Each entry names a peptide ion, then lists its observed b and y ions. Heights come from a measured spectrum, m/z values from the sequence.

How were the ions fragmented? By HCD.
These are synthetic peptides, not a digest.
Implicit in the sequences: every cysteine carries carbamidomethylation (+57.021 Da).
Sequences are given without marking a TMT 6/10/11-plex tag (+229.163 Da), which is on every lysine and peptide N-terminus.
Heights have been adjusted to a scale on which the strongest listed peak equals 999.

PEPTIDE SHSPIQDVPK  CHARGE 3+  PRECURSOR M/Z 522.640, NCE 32
1) mz[227.634]=10 (b2++)
2) mz[237.168]=160 (y2++)
3) mz[271.150]=50 (b3++)
4) mz[317.202]=10 (b1+)
5) mz[319.677]=70 (b4++)
6) mz[376.219]=150 (b5++)
7) mz[376.276]=90 (y1+)
8) mz[440.248]=120 (b6++)
9) mz[454.261]=60 (b2+)
10) mz[473.328]=999 (y2+)
11) mz[497.761]=789 (b7++)
12) mz[541.293]=240 (b3+)
13) mz[547.296]=40 (b8++)
14) mz[572.397]=90 (y3+)
15) mz[687.424]=120 (y4+)
16) mz[751.430]=110 (b5+)
17) mz[815.482]=90 (y5+)
18) mz[928.567]=10 (y6+)
19) mz[994.516]=60 (b7+)
20) mz[1093.584]=20 (b8+)

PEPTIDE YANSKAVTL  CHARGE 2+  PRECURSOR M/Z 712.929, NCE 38
1) mz[132.102]=10 (y1+)
2) mz[233.150]=60 (y2+)
3) mz[393.234]=380 (b1+)
4) mz[464.271]=190 (b2+)
5) mz[481.298]=30 (y7++)
6) mz[511.805]=440 (b5++)
7) mz[547.324]=999 (b6++)
8) mz[578.314]=160 (b3+)
9) mz[596.858]=889 (b7++)
10) mz[647.382]=360 (b8++)
11) mz[665.346]=90 (b4+)
12) mz[760.513]=70 (y5+)
13) mz[847.545]=70 (y6+)
14) mz[961.588]=90 (y7+)
15) mz[1022.604]=10 (b5+)
16) mz[1032.625]=170 (y8+)
17) mz[1093.641]=30 (b6+)

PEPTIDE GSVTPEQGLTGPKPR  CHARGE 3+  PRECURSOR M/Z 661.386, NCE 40
1) mz[175.119]=90 (y1+)
2) mz[272.172]=180 (y2+)
3) mz[287.192]=110 (b1+)
4) mz[363.745]=60 (y4++)
5) mz[374.224]=340 (b2+)
6) mz[392.256]=90 (y5++)
7) mz[442.779]=70 (y6++)
8) mz[473.292]=519 (b3+)
9) mz[499.321]=30 (y7++)
10) mz[527.832]=60 (y8++)
11) mz[574.340]=999 (b4+)
12) mz[591.861]=110 (y9++)
13) mz[656.383]=40 (y10++)
14) mz[704.909]=190 (y11++)
15) mz[726.482]=110 (y4+)
16) mz[755.433]=60 (y12++)
17) mz[783.504]=250 (y5+)
18) mz[800.435]=260 (b6+)
19) mz[804.967]=10 (y13++)
20) mz[848.483]=10 (y14++)
21) mz[855.993]=10 (b13++)
22) mz[884.552]=270 (y6+)
23) mz[904.520]=60 (b14++)
24) mz[928.494]=80 (b7+)
25) mz[985.515]=160 (b8+)
26) mz[997.636]=60 (y7+)
27) mz[1054.657]=210 (y8+)
28) mz[1098.599]=30 (b9+)
29) mz[1182.716]=100 (y9+)
30) mz[1199.647]=20 (b10+)
31) mz[1256.668]=20 (b11+)
32) mz[1311.758]=50 (y10+)
33) mz[1408.811]=210 (y11+)
34) mz[1509.859]=30 (y12+)

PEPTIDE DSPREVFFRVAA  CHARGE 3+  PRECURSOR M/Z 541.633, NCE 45
1) mz[161.092]=240 (y2+)
2) mz[260.160]=30 (y3+)
3) mz[343.195]=300 (b4++)
4) mz[345.197]=889 (b1+)
5) mz[405.237]=50 (y7++)
6) mz[407.716]=260 (b5++)
7) mz[416.262]=100 (y4+)
8) mz[432.229]=999 (b2+)
9) mz[457.251]=330 (b6++)
10) mz[530.785]=539 (b7++)
11) mz[547.809]=10 (y9++)
12) mz[563.330]=230 (y5+)
13) mz[596.335]=110 (y10++)
14) mz[604.319]=460 (b8++)
15) mz[639.851]=310 (y11++)
16) mz[710.398]=390 (y6+)
17) mz[809.467]=190 (y7+)
18) mz[913.494]=10 (b6+)
19) mz[938.509]=140 (y8+)
20) mz[1060.562]=30 (b7+)
21) mz[1207.631]=20 (b8+)

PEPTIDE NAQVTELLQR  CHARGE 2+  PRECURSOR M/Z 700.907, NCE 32
1) mz[175.119]=769 (y1+)
2) mz[303.178]=110 (y2+)
3) mz[344.213]=549 (b1+)
4) mz[415.250]=350 (b2+)
5) mz[416.262]=140 (y3+)
6) mz[493.785]=30 (y8++)
7) mz[529.346]=509 (y4+)
8) mz[543.309]=589 (b3+)
9) mz[642.377]=450 (b4+)
10) mz[658.388]=110 (y5+)
11) mz[743.425]=260 (b5+)
12) mz[759.436]=270 (y6+)
13) mz[858.504]=240 (y7+)
14) mz[872.468]=999 (b6+)
15) mz[985.552]=669 (b7+)
16) mz[986.563]=599 (y8+)
17) mz[1057.600]=470 (y9+)
18) mz[1098.636]=360 (b8+)
19) mz[1226.694]=240 (b9+)

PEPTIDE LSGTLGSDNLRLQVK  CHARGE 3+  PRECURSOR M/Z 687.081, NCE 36
1) mz[343.254]=304 (b1+)
2) mz[376.276]=380 (y1+)
3) mz[430.286]=119 (b2+)
4) mz[436.798]=43 (y5++)
5) mz[475.344]=217 (y2+)
6) mz[487.308]=65 (b3+)
7) mz[493.340]=54 (y6++)
8) mz[550.361]=999 (y7++)
9) mz[588.355]=174 (b4+)
10) mz[603.403]=206 (y3+)
11) mz[607.875]=43 (y8++)
12) mz[651.391]=54 (y9++)
13) mz[672.378]=239 (b11++)
14) mz[679.901]=87 (y10++)
15) mz[701.440]=130 (b5+)
16) mz[716.487]=239 (y4+)
17) mz[736.443]=98 (y11++)
18) mz[758.461]=109 (b6+)
19) mz[786.967]=65 (y12++)
20) mz[792.949]=76 (b13++)
21) mz[815.478]=174 (y13++)
22) mz[842.483]=76 (b14++)
23) mz[845.493]=76 (b7+)
24) mz[858.994]=586 (y14++)
25) mz[960.520]=478 (b8+)
26) mz[1074.563]=130 (b9+)
27) mz[1099.715]=33 (y7+)
28) mz[1187.647]=43 (b10+)
29) mz[1358.795]=33 (y10+)
30) mz[1471.879]=22 (y11+)

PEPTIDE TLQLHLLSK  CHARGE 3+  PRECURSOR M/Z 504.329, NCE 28
1) mz[376.276]=80 (y1+)
2) mz[411.755]=999 (b5++)
3) mz[413.771]=140 (y5++)
4) mz[444.302]=20 (b2+)
5) mz[463.308]=430 (y2+)
6) mz[468.297]=519 (b6++)
7) mz[470.313]=10 (y6++)
8) mz[524.839]=170 (b7++)
9) mz[568.355]=40 (b8++)
10) mz[572.361]=130 (b3+)
11) mz[576.392]=549 (y3+)
12) mz[685.445]=280 (b4+)
13) mz[689.476]=260 (y4+)
14) mz[822.503]=30 (b5+)
15) mz[826.535]=20 (y5+)

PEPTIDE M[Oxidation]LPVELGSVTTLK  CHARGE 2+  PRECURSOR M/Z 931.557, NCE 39
1) mz[376.276]=959 (y1+)
2) mz[377.206]=999 (b1+)
3) mz[489.360]=410 (y2+)
4) mz[490.290]=440 (b2+)
5) mz[524.334]=30 (y8++)
6) mz[587.342]=20 (b3+)
7) mz[590.407]=400 (y3+)
8) mz[686.411]=70 (b4+)
9) mz[686.916]=30 (y11++)
10) mz[691.455]=509 (y4+)
11) mz[743.458]=20 (y12++)
12) mz[790.524]=180 (y5+)
13) mz[815.453]=130 (b5+)
14) mz[877.556]=210 (y6+)
15) mz[928.538]=40 (b6+)
16) mz[934.577]=450 (y7+)
17) mz[985.559]=20 (b7+)
18) mz[1047.661]=250 (y8+)
19) mz[1072.591]=30 (b8+)
20) mz[1171.659]=20 (b9+)
21) mz[1176.704]=160 (y9+)
22) mz[1272.707]=20 (b10+)
23) mz[1275.772]=50 (y10+)
24) mz[1372.825]=579 (y11+)
25) mz[1485.909]=80 (y12+)

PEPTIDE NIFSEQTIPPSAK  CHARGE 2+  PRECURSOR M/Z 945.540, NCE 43
1) mz[344.213]=829 (b1+)
2) mz[376.276]=300 (y1+)
3) mz[447.313]=170 (y2+)
4) mz[457.297]=480 (b2+)
5) mz[534.345]=190 (y3+)
6) mz[604.366]=350 (b3+)
7) mz[631.398]=519 (y4+)
8) mz[691.398]=180 (b4+)
9) mz[728.450]=999 (y5+)
10) mz[820.440]=260 (b5+)
11) mz[841.534]=30 (y6+)
12) mz[948.499]=270 (b6+)
13) mz[1049.547]=140 (b7+)
14) mz[1162.631]=20 (b8+)

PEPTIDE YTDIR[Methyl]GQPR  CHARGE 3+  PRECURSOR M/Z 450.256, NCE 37
1) mz[175.119]=60 (y1+)
2) mz[272.172]=40 (y2+)
3) mz[370.730]=999 (y6++)
4) mz[393.234]=60 (b1+)
5) mz[400.230]=20 (y3+)
6) mz[428.243]=30 (y7++)
7) mz[446.758]=10 (b5++)
8) mz[457.252]=160 (y4+)
9) mz[475.269]=20 (b6++)
10) mz[494.281]=60 (b2+)
11) mz[539.298]=40 (b7++)
12) mz[587.825]=20 (b8++)
13) mz[609.308]=490 (b3+)
14) mz[722.392]=20 (b4+)

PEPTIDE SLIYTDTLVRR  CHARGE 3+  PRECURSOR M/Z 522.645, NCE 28
1) mz[175.119]=160 (y1+)
2) mz[317.202]=10 (b1+)
3) mz[322.714]=999 (y5++)
4) mz[331.220]=10 (y2+)
5) mz[380.227]=30 (y6++)
6) mz[430.286]=110 (b2+)
7) mz[430.751]=30 (y7++)
8) mz[512.282]=60 (y8++)
9) mz[543.370]=240 (b3+)
10) mz[625.367]=20 (y10++)
11) mz[644.420]=30 (y5+)
12) mz[696.408]=150 (b10++)
13) mz[706.434]=110 (b4+)
14) mz[759.447]=10 (y6+)
15) mz[807.481]=10 (b5+)
16) mz[922.508]=170 (b6+)
17) mz[1023.558]=20 (y8+)

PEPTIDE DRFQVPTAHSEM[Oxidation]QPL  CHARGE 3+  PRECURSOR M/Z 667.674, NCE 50
1) mz[132.102]=110 (y1+)
2) mz[229.155]=809 (y2+)
3) mz[251.153]=150 (b2++)
4) mz[324.687]=60 (b3++)
5) mz[345.197]=240 (b1+)
6) mz[388.716]=320 (b4++)
7) mz[438.250]=310 (b5++)
8) mz[486.777]=280 (b6++)
9) mz[501.298]=140 (b2+)
10) mz[537.301]=999 (b7++)
11) mz[572.819]=709 (b8++)
12) mz[641.349]=60 (b9++)
13) mz[648.367]=160 (b3+)
14) mz[684.865]=20 (b10++)
15) mz[776.425]=140 (b4+)
16) mz[875.494]=130 (b5+)
17) mz[1073.594]=100 (b7+)
18) mz[1144.631]=70 (b8+)